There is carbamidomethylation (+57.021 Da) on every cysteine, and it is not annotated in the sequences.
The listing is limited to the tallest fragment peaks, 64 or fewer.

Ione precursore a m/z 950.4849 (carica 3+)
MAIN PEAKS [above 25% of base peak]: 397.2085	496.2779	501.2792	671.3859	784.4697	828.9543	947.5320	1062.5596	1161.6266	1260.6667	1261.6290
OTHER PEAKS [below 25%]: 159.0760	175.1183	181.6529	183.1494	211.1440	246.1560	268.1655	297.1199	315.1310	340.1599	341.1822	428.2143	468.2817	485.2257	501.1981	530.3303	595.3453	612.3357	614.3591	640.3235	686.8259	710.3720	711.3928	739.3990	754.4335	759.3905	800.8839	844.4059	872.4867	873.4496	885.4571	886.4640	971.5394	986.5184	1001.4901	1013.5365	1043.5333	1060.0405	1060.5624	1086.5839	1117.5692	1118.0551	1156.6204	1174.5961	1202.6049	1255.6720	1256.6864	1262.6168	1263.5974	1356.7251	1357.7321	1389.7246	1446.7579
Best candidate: SASSLGLDGTEVFDITGIDVLNDGKTPK, probability 90%
Monoisotopic mass: 2848.4342 Da; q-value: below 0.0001; Protein: Aconitate hydratase A (acn, O53166); Residues: 868-895; Taxon: Mycobacterium tuberculosis; Order taken from the database: S1-A2, S3-L5, G6-L7, G9-I15, G17-I18, N22-D23, G24-K28
Ions assigned: y5 (530.33); y7 (759.39); y8 (872.49); y9 (971.54); y10 (1086.58); y12 (1256.69); y13 (1357.73); y20++ (1060.04); y21++ (1117.57); y23++ (1202.60); b2 (159.08); b4-H2O (315.13); b5-H2O (428.21)

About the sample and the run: Species: Mycobacterium tuberculosis H37Rv. enzyme=trypsin. The instrument in this experiment was Orbitrap Eclipse.